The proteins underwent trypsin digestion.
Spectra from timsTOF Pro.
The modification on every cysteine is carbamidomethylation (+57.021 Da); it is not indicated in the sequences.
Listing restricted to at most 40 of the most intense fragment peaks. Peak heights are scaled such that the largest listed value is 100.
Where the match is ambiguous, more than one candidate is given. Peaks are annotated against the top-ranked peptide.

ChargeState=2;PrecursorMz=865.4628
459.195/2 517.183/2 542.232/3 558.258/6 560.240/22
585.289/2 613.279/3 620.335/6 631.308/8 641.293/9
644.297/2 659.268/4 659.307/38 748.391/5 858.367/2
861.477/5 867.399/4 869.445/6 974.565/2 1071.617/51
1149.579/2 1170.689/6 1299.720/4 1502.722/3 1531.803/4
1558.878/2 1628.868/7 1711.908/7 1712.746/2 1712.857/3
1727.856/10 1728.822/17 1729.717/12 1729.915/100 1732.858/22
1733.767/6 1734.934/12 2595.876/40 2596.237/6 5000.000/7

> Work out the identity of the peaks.
542.23 (b(5)-H2O), 558.26 (int PTMEV), 560.24 (b(5)), 620.34 (y(6)), 631.31 (a(6)), 641.29 (b(6)-H2O), 659.31 (b(6)), 748.39 (y(7)), 861.48 (y(8)), 869.45 (b(8)), 974.57 (y(9)), 1071.62 (y(10)), 1170.69 (y(11)), 1299.72 (y(12)), 1531.80 (y(14)), 1628.87 (y(15)), 1729.92 (p)

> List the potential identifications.
* TPTMEVPILQSSSALR - almost certain, 99%

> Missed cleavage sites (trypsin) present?
No, none.

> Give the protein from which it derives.
DNA-directed RNA polymerase subunit (EDS130_LOCUS12001, A0A814CT36, Adineta ricciae), residues 1287 to 1302 (not unique: other genes encoding it, 1).

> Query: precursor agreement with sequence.
Computed m/z 865.4613, giving +1.7 ppm error.

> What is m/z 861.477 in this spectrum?
The ion y(8) accounts for m/z 861.477: the last 8 residues (LQSSSALR), charge 1+.